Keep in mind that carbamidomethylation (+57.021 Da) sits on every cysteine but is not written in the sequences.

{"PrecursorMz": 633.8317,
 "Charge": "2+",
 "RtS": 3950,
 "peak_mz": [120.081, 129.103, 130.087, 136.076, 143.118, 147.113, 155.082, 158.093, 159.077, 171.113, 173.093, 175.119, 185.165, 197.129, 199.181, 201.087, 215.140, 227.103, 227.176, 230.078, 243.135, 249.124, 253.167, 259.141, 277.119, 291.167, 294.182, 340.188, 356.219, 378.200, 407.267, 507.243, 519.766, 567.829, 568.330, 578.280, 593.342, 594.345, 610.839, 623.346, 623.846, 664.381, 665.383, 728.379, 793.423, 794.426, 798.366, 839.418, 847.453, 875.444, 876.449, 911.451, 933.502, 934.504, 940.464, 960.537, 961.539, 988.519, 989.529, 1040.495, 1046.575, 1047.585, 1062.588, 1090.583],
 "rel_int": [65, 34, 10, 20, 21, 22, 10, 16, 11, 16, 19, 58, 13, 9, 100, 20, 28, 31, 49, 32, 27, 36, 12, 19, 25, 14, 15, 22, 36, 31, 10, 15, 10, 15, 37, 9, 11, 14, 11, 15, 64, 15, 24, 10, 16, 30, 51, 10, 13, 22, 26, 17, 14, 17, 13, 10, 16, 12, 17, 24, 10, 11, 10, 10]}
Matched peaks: {"y1": 147.11, "y3": 291.17, "y4": 378.20, "y5": 507.24, "y6": 578.28, "y8": 798.37, "y9": 911.45, "y10": 1040.50, "b2": 227.18, "b3": 356.22, "y1-H2O": 129.10, "y1-NH3": 130.09, "a2": 199.18, "Imm-Y": 136.08}
Sequences that fit:
1. IIEIYGAESSGK - confident, 99%
Modifications: none
Formula: C56H91N13O20
Calculated monoisotopic mass: 1265.6503 Da
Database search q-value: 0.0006
Protein's organism: Fusobacterium nucleatum
Measured neutral mass: 1265.649 Da

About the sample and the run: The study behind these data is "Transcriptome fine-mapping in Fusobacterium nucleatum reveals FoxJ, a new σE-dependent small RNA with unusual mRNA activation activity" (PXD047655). The sample was prepared from Fusobacterium nucleatum subsp. nucleatum ATCC 23726. Sample conditions: strain: ATCC 23726; material: cells; genome: NZ_CP028109.1. Digestion: trypsin. Fragmentation by HCD; spectra measured on Orbitrap Fusion.